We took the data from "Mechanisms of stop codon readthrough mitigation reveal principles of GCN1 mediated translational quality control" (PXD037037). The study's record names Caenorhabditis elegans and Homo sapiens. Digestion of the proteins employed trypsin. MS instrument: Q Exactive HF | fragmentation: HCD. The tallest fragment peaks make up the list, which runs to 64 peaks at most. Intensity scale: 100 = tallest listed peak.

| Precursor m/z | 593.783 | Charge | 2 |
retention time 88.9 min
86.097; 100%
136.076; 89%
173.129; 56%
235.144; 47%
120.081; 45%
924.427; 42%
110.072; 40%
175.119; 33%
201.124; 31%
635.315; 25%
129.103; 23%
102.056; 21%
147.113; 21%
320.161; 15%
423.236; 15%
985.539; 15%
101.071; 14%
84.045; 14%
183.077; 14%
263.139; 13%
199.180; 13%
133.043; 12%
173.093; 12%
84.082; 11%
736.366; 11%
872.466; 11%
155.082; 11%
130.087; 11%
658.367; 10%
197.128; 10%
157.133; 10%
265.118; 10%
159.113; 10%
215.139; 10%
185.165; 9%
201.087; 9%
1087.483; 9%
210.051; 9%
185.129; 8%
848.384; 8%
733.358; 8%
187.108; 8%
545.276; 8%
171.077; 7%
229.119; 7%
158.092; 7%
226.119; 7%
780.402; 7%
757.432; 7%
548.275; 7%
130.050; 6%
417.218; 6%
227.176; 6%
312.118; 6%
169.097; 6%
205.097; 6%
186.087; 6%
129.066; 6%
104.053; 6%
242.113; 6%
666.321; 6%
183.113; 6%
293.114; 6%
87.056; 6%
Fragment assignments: {"y1 +R": 175.119, "y3 +FT": 423.236, "y5 +PD": 635.315, "y6 +T": 736.366, "y8 +GM": 924.427, "y9 +Y": 1087.483, "b2 +VY": 263.139, "b3 +G": 320.161, "y1-NH3": 158.092, "a2": 235.144, "immonium M": 104.053, "immonium F": 120.081, "immonium Y": 136.076}
Top candidate: VYGMTPDFTR
P(correct): 99%
Bond coverage: 7 of 9
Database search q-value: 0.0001
Source protein: Peptidase M20 dimerisation domain-containing protein (CELE_Y71H2AM.11, Q9BL46)
Location: 403-412
Organism: Caenorhabditis elegans
Precursor neutral mass: 1185.551 Da
Order taken from the database: P6-D7, F8-T9